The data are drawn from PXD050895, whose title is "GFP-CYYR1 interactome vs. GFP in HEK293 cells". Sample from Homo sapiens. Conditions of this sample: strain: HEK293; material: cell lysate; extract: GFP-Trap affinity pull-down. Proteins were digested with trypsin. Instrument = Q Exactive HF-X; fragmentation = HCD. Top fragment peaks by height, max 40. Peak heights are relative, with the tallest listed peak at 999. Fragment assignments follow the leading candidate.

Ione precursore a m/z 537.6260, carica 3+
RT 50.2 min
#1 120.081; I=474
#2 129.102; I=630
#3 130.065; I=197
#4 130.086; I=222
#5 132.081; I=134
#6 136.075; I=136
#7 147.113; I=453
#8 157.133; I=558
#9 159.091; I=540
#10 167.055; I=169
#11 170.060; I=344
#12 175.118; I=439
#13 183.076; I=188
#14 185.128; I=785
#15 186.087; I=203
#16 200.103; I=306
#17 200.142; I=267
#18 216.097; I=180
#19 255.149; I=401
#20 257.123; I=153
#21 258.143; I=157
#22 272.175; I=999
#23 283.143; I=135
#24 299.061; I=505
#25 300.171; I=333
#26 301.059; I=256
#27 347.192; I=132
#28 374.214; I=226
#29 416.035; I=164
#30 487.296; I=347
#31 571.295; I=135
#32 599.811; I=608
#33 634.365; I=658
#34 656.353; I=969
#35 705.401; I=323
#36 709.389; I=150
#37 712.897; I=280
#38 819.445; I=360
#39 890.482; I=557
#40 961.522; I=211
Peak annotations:
147.113,y1 +K
347.192,y3 +AE
599.811,y12 2+
656.353,y13 2+ +I
712.897,y14 2+ +L
300.171,b2 +WL
129.102,y1-H2O
130.086,y1-NH3
258.143,y2-H2O
272.175,a2
159.091,imm. W
Candidate sequences:
1. WLIGGGREPQGLAEK (0.90)
PTMs: none
Precursor error: -0.9 ppm
Intensity explained: 37%
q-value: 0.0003
Organism: Homo sapiens
Residues the ladder does not order: G4-L12, A13-E14
Likely also present: LAANAFLAQR (2+), giving y1 175.118, b2 185.128, y3 374.214, y4 487.296, y5 634.365, y6 705.401, y7 819.445, y8 890.482, y9 961.522